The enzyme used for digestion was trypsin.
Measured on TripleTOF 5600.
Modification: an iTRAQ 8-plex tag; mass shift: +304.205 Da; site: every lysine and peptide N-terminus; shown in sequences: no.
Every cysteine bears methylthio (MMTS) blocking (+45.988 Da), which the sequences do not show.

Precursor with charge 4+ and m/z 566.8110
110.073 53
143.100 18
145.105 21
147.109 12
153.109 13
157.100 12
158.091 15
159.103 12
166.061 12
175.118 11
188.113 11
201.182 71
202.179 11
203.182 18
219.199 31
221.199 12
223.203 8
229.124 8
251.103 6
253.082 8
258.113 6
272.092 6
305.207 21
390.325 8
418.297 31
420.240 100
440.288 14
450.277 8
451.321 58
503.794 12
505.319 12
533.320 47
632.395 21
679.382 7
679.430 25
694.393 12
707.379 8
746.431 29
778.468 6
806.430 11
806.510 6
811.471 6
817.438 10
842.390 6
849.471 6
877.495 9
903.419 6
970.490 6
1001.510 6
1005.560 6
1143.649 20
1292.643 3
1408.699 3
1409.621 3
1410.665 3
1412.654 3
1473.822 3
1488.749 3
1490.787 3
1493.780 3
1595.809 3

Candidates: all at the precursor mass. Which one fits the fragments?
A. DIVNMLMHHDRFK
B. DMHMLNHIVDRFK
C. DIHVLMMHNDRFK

Option A: DIVNMLMHHDRFK. A count of matched b and y ions gives 8 for A, 2 for B and 3 for C.

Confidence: high
Annotated peaks: 451.321 (y1), 503.794 (y5^2+), 1143.649 (y6), 694.393 (y8^2+), 420.240 (b1), 533.320 (b2), 632.395 (b3), 746.431 (b4), 877.495 (b5), 110.073 (imm. H)